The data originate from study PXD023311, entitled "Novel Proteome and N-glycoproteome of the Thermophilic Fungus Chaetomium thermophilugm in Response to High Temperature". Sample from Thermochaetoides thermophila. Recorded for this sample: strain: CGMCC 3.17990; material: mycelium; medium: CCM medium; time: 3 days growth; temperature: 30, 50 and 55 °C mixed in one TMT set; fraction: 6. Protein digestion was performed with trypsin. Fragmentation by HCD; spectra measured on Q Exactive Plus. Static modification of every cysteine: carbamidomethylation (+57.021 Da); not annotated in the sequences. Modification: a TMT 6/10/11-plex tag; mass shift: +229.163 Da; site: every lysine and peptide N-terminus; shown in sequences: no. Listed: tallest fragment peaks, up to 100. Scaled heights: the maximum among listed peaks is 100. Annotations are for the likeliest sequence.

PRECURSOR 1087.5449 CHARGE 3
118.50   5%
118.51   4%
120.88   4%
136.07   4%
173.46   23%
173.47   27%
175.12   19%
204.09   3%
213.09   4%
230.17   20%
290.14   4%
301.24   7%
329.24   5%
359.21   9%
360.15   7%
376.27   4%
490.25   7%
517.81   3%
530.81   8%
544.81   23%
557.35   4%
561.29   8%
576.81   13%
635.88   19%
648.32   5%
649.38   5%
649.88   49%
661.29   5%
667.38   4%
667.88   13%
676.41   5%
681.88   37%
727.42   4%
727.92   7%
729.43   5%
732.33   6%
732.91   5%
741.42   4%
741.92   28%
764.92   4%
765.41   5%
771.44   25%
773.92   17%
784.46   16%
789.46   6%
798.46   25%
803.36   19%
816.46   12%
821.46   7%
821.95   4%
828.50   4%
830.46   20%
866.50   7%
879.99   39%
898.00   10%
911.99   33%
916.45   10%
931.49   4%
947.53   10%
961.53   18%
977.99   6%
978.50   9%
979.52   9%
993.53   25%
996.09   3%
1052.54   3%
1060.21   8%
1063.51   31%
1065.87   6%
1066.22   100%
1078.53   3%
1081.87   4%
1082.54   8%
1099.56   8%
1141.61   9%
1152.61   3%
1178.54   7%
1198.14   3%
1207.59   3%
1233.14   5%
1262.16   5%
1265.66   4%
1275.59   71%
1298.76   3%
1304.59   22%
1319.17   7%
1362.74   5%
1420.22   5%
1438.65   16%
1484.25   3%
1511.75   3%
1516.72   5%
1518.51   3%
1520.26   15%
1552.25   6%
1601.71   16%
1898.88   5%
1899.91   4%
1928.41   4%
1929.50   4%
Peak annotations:
175.12 → y1 +R
290.14 → y2 +D
661.29 → y5 +NQE
732.33 → y6 +A
803.36 → y7 +A
916.45 → y8 +I
1063.51 → y9 +F
1178.54 → y10 +D
1275.59 → y11 +P
1438.65 → y12 +Y
1601.71 → y13 +Y
1898.88 → y16 +PSI
359.21 → b1 +E
490.25 → b2 +M
561.29 → b3 +A
648.32 → b4 +S
1152.61 → b6 +M(+15.99)K
576.81 → b6^2
1362.74 → b8 +PL
681.88 → b8^2
773.92 → b10^2 +PS
830.46 → b11^2 +I
911.99 → b12^2 +Y
993.53 → b13^2 +Y
1099.56 → b15^2 +PD
764.92 → b10-H2O^2
765.41 → b10-NH3^2
821.46 → b11-H2O^2
821.95 → b11-NH3^2
1066.22 → parent-CH4SO^3
1081.87 → parent-NH3^3
360.15 → PDF internal
136.07 → immonium Y
230.17 → tag ion
Candidates, best first:
1. EMASM(+15.99)KPLPSIYYPDFIAANQEDR, almost certain, 99%
Formula: C140[13C]8H228N32[15N]2O44S2 | Monoisotopic mass: 3259.6299 Da | Intensity explained: 47% | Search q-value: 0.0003 | Species: Chaetomium thermophilum | Measured neutral mass: 3259.613 Da | Residues the ladder does not order: M5-K6, P7-L8, P9-S10, N20-E22